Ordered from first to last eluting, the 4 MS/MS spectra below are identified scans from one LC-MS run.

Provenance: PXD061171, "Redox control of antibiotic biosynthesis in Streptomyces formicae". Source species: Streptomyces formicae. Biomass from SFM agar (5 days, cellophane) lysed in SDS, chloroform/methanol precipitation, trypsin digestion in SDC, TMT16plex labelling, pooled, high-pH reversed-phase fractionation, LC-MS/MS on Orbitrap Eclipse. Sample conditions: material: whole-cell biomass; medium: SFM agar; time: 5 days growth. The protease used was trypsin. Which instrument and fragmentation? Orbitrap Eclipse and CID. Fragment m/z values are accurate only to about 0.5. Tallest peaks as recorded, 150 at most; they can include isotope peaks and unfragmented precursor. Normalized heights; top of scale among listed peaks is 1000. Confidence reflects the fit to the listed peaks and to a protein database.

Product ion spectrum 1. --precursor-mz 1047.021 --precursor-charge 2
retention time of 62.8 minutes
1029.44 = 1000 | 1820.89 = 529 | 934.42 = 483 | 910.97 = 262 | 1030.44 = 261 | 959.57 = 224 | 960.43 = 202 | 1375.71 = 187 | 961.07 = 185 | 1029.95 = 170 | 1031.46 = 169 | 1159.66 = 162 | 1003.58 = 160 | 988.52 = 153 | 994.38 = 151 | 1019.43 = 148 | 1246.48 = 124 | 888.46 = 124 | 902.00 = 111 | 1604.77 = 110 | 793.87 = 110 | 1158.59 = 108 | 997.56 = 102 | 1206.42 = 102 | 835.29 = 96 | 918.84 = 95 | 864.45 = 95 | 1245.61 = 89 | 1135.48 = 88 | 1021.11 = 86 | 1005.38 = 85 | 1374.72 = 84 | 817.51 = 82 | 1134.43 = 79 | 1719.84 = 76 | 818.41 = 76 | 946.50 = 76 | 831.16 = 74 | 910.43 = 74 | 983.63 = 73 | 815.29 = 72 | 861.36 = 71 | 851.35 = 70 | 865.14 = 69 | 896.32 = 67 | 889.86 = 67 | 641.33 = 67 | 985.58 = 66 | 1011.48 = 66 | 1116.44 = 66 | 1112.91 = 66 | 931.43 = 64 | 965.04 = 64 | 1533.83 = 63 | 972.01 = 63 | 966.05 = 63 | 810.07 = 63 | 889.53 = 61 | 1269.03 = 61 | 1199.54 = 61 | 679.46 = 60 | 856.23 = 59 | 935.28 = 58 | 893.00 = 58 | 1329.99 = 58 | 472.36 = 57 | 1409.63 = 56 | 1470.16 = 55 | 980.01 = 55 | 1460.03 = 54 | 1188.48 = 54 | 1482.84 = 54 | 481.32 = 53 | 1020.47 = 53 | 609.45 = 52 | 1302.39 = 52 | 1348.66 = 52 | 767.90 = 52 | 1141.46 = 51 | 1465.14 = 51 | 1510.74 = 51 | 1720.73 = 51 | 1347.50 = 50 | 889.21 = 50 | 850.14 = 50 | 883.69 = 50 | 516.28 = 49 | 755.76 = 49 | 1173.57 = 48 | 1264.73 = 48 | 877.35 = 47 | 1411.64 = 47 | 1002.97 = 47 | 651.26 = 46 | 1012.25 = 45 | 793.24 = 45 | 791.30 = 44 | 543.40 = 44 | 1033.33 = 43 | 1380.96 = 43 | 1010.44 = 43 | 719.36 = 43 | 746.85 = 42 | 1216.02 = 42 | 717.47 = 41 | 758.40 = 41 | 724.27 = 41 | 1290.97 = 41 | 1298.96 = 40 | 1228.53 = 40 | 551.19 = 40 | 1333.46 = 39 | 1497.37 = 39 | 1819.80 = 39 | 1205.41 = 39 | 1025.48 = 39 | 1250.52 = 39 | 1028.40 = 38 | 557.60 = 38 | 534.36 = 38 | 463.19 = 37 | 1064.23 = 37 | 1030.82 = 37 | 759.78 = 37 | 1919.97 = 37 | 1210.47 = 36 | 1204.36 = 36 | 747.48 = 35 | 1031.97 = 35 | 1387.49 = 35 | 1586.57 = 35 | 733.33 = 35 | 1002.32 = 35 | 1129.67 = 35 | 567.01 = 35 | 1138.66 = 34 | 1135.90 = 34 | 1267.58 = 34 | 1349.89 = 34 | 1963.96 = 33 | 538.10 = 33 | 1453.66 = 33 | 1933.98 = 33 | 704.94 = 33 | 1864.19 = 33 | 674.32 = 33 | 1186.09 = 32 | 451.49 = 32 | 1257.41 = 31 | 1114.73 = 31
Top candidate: (+304.21)-VAEAAAAAAQSEGTADTPSA
Confidence: 90%
Competing matches: n/a
PTMs: a TMTpro tag on the N-terminus | Intensity explained: 10%
Annotation: y8 (719.36) | b6 (817.51) | b7 (888.46) | a8 (931.43) | b8 (959.57) | y12-H2O (1116.44) | y12 (1134.43) | b10 (1158.59) | y13-NH3 (1188.48) | y13 (1205.41) | b11-NH3 (1228.53) | b11 (1245.61) | y15 (1347.50) | y15 isotope (1348.66) | b12 (1374.72) | b17 (1819.80)

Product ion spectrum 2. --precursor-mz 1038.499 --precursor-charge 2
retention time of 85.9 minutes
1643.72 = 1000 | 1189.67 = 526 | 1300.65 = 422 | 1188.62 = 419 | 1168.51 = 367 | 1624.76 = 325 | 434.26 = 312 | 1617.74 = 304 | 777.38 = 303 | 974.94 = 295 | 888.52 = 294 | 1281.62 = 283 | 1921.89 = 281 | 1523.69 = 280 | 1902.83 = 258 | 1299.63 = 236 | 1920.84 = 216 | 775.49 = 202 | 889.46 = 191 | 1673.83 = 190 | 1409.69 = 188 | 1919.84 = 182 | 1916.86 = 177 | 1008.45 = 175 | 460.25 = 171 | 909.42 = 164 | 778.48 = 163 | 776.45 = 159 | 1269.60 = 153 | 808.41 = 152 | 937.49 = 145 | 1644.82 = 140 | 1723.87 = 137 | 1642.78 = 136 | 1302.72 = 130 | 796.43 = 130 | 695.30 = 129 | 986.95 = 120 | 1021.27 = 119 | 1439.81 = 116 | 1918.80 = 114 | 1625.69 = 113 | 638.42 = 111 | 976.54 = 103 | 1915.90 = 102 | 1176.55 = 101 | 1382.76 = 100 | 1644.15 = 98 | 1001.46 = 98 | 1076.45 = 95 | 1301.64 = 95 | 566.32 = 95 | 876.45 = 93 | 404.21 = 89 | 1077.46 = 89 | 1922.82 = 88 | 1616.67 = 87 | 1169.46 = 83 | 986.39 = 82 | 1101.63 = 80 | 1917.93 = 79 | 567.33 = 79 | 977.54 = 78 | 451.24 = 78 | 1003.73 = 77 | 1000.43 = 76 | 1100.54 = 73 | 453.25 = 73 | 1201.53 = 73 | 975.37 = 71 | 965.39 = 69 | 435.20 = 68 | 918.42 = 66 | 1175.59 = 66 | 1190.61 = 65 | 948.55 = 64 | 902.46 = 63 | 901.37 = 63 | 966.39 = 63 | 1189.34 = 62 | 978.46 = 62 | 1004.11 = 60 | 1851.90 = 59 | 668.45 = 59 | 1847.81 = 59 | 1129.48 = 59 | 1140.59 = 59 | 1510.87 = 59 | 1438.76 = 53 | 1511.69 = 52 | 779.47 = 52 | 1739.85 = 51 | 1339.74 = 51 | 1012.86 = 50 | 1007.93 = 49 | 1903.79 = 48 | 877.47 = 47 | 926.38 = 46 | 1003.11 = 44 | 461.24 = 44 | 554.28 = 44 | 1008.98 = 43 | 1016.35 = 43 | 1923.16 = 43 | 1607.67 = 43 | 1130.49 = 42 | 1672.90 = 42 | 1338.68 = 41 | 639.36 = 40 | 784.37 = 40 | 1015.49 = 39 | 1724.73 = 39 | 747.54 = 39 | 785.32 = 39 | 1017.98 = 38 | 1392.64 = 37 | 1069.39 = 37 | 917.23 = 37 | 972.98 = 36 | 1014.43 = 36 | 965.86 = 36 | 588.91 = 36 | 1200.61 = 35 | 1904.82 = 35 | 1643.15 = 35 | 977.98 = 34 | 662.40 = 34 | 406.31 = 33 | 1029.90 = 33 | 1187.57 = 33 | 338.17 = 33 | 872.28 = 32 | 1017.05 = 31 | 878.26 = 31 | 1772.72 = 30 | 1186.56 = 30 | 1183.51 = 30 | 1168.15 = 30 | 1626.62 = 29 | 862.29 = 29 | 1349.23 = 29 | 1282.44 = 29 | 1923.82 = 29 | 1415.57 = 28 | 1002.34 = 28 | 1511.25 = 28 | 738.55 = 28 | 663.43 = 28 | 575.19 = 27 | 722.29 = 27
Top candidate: (+304.21)-EPMDVAEVYYDLGDR
Confidence: 90%
Competing matches: n/a
PTMs: a TMTpro tag on the N-terminus | Intensity explained: 16%
Annotation: a1 (406.31) | b1 (434.26) | b1 isotope (435.20) | y4 (460.25) | y4 isotope (461.24) | y5 (575.19) | b3 (662.40) | b4 (777.38) | b4 isotope (778.48) | b5 (876.45) | b5 isotope (877.47) | y7 (901.37) | y8 (1000.43) | b7 (1076.45) | y9 (1129.48) | y9 isotope (1130.49) | b8 (1175.59) | y10-NH3 (1183.51) | y10 (1200.61) | y11-H2O (1281.62) | y11-H2O isotope (1282.44) | y11 (1299.63) | b9 (1338.68) | b11 (1616.67) | y14 (1642.78)

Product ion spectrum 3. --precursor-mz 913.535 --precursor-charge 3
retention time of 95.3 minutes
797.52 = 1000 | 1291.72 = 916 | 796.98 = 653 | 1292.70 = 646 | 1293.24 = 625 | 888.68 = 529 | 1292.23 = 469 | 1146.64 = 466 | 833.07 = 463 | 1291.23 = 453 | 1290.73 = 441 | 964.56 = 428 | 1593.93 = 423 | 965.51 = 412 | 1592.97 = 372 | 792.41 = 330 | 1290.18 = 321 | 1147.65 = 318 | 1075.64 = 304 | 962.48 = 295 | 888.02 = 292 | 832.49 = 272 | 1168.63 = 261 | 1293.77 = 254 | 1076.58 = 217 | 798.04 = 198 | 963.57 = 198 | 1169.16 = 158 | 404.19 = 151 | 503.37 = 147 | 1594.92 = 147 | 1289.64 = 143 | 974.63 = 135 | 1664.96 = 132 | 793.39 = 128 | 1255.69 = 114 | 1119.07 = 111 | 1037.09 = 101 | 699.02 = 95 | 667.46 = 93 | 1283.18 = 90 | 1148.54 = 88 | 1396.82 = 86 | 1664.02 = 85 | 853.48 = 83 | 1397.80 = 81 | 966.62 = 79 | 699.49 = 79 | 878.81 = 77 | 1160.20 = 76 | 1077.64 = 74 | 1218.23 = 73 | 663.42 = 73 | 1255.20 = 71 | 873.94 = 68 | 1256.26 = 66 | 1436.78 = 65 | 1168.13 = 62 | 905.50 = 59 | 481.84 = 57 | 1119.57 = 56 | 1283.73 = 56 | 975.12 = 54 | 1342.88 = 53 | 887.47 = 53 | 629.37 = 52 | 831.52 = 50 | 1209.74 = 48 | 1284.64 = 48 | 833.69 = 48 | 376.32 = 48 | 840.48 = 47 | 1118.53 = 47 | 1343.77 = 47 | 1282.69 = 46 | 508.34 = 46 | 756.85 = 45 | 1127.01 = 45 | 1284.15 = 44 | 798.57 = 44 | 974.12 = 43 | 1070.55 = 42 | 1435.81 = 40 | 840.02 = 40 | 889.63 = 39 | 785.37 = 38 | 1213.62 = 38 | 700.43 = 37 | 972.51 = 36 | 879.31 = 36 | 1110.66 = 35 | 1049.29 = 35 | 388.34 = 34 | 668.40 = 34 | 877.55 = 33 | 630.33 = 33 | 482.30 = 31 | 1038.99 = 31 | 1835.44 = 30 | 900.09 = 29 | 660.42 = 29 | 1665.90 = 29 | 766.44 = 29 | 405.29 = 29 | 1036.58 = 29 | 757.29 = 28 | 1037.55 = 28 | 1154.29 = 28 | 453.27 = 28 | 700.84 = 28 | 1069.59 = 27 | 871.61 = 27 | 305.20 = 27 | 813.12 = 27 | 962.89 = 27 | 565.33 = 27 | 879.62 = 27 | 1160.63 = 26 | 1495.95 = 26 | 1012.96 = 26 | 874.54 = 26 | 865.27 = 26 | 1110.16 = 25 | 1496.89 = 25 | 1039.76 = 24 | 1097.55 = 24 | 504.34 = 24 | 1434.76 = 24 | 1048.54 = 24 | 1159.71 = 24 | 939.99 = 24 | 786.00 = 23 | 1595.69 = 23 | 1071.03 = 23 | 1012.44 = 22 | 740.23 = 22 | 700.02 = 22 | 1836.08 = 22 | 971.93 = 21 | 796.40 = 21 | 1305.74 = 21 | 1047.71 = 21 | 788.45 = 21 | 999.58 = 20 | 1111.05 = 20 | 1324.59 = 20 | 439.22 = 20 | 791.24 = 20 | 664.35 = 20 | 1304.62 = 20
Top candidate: (+304.21)-VVC(+57.02)EIGIAPVK(+304.21)PAEFVVFR
Confidence: 99%
Competing matches: n/a
PTMs: a TMTpro tag on the N-terminus, carbamidomethylation on C3 and a TMTpro tag on K11 | Intensity explained: 36%
Annotation: y2-NH3 (305.20) | a1 (376.32) | b1 or y3-NH3 (404.19) | b2 (503.37) | b2 isotope (504.34) | b3 (663.42) | b3 isotope (664.35) | y5 (667.46) | y5 isotope (668.40) | y9^2 (699.02) | b4 (792.41) | b4 isotope (793.39) | y6 (796.40) | y11^2 (796.98) | y12^2 (832.49) | b5-H2O (887.47) | b11^2 (888.02) | b5 (905.50) | b6 (962.48) | y8 (964.56) | y15^2 (974.12) | b14^2 (1037.09) | b7 (1075.64) | b7 isotope (1076.58) | y17^2 (1119.07) | b8 (1146.64) | b8 isotope (1147.65) | y18^2 (1168.63) | b18^2 (1283.18) | b10 (1342.88) | b10 isotope (1343.77) | y9 (1396.82) | y9 isotope (1397.80) | y10 (1495.95) | y10 isotope (1496.89) | y11 (1592.97) | y11 isotope (1593.93) | y12 (1664.02)

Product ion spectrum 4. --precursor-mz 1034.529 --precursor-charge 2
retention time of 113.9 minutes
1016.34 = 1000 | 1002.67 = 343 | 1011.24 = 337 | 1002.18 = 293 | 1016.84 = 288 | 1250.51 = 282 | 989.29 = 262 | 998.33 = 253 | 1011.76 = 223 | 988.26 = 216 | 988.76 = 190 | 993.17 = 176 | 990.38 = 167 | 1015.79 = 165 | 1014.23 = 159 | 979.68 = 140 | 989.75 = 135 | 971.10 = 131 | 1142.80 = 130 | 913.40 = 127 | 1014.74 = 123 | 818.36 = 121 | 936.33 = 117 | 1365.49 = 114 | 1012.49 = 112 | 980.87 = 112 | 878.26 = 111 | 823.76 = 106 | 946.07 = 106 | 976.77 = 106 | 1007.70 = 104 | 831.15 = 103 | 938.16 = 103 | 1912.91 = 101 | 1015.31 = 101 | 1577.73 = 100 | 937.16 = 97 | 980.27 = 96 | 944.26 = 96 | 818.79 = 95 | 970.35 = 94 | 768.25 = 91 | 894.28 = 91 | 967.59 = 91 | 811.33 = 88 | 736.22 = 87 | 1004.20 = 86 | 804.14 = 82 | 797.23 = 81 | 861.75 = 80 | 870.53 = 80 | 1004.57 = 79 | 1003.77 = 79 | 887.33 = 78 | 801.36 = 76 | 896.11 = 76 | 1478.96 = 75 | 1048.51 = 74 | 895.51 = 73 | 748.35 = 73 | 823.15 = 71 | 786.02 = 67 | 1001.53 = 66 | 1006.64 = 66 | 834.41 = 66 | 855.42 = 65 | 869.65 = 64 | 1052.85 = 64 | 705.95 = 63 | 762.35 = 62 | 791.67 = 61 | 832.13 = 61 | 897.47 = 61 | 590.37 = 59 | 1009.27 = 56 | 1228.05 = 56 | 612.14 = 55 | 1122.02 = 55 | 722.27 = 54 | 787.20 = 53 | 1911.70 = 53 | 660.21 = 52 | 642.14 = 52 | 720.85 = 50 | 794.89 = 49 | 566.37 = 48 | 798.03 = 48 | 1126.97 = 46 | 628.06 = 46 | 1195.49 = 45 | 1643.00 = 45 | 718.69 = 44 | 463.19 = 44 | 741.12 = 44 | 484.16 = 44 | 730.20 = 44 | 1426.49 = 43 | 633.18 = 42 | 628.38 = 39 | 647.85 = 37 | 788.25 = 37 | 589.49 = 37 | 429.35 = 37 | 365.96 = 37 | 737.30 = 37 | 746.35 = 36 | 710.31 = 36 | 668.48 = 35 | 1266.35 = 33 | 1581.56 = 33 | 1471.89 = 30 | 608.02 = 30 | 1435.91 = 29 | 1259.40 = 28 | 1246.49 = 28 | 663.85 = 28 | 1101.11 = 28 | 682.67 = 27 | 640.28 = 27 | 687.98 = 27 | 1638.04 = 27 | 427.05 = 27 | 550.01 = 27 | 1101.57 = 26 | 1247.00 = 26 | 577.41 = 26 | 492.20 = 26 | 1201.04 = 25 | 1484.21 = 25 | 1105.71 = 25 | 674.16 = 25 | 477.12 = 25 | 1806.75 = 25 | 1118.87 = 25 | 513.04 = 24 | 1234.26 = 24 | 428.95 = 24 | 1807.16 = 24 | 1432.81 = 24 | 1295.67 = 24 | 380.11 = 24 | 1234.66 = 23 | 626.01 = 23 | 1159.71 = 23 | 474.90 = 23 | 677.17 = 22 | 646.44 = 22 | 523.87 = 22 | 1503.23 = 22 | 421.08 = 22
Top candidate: (+304.21)-WVIDTGEEQTTIESR
Confidence: 90%
Competing matches: n/a
PTMs: a TMTpro tag on the N-terminus | Intensity explained: 7%
Annotation: a1 (463.19) | b2 (590.37) | b4 (818.36) | y7 (834.41) | b8 (1234.66) | y11 (1250.51) | y12 (1365.49) | y14 (1577.73) | b13 (1806.75)